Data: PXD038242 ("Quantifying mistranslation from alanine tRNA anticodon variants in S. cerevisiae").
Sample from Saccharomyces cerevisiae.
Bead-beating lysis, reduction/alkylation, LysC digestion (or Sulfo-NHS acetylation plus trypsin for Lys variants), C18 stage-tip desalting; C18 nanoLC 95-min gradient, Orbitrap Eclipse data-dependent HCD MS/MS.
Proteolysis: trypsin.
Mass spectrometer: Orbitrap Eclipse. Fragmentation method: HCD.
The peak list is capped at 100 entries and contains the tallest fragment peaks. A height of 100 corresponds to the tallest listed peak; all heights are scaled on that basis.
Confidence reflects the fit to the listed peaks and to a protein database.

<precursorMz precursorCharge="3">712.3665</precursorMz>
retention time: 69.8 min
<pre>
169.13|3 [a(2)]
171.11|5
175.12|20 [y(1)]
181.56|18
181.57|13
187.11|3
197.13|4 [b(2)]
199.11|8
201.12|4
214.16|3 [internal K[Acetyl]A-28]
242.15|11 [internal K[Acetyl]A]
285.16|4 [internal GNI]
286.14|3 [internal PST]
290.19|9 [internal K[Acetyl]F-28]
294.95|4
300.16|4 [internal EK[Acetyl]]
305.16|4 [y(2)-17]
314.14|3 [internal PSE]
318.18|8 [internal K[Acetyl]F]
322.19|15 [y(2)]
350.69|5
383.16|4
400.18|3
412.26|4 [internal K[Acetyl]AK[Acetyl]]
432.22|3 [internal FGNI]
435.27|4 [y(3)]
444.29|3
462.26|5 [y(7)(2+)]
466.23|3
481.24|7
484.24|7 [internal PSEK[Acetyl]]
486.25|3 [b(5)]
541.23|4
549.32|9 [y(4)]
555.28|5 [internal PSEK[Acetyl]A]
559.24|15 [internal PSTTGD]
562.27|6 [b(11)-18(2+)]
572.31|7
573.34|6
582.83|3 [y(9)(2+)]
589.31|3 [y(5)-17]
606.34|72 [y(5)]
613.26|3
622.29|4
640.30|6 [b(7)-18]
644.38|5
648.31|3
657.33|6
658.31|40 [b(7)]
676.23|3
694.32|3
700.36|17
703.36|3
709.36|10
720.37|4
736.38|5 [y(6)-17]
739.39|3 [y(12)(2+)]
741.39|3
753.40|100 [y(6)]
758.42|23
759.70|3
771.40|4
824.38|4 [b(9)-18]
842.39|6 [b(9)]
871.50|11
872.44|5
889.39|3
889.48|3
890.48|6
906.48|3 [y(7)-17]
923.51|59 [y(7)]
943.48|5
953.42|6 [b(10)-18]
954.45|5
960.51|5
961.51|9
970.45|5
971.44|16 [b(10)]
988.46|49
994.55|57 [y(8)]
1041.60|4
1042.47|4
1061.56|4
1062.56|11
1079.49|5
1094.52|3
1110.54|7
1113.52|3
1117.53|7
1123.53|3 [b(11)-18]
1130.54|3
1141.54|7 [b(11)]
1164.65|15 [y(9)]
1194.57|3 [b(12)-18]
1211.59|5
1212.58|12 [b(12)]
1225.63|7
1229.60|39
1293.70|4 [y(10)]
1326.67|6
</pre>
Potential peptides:
1. VPSTTGDPSEK[Acetyl]AK[Acetyl]FGNIFR: 0.90
Chemical formula: C95H147N25O31
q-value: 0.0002
Taxon: Saccharomyces cerevisiae
Order not fixed by the main ion series: V1-P2, S3-T5, G6-D7, P8-S9